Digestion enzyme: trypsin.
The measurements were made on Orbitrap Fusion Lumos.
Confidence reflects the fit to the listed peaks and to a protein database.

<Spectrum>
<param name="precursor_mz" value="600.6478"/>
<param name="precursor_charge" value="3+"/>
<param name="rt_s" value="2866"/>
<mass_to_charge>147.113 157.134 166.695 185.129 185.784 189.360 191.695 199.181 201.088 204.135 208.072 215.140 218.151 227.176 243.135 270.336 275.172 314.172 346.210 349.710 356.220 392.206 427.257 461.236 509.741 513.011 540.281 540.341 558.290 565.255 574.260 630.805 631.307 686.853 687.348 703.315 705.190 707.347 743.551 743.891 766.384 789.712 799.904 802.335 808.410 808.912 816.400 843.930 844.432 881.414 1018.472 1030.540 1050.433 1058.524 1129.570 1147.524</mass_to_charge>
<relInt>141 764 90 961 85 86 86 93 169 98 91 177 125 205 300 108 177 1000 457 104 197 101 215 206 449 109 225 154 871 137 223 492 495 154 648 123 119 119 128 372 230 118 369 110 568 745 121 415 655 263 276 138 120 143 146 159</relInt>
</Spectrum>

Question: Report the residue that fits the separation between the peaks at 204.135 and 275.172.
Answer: The difference is 71.037, which corresponds to alanine (A), residue mass 71.037.

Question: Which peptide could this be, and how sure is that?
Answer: LAELLLEHDAHPN[+0.9840]AAGK (prob. 0.99)

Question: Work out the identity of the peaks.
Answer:
| m/z | ion |
|---|---|
| 314.172 | b3 |
| 185.129 | b2 |
| 558.290 | y6 |
| 157.134 | a2 |
| 808.912 | y15 2+ iso1 |
| 844.432 | y16 2+ iso1 |
| 687.348 | y13 2+ |
| 808.410 | y15 2+ |
| 631.307 | y12 2+ iso1 |
| 630.805 | y12 2+ |
| 346.210 | y4 |
| 509.741 | y10 2+ |
| 843.930 | y16 2+ |
| 743.891 | y14 2+ |
| 799.904 | y15-NH3 2+ |
| 243.135 | int EL |
| 1018.472 | y10 |
| 881.414 | y9 |
| 766.384 | y8 |
| 574.260 | y11 2+ |
| 427.257 | b4 |
| 461.236 | y5 |
| 227.176 | int LL |
| 356.220 | int ELL |
| 275.172 | y3 |
| 215.140 | int EL-CO |
| 201.088 | int AE |
| 1147.524 | y11 |
| 540.341 | b5 |
| 147.113 | y1 |
| 565.255 | y11-H2O 2+ |
| 204.135 | y2 |
| 199.181 | int LL-CO |

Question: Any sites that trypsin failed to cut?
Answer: No.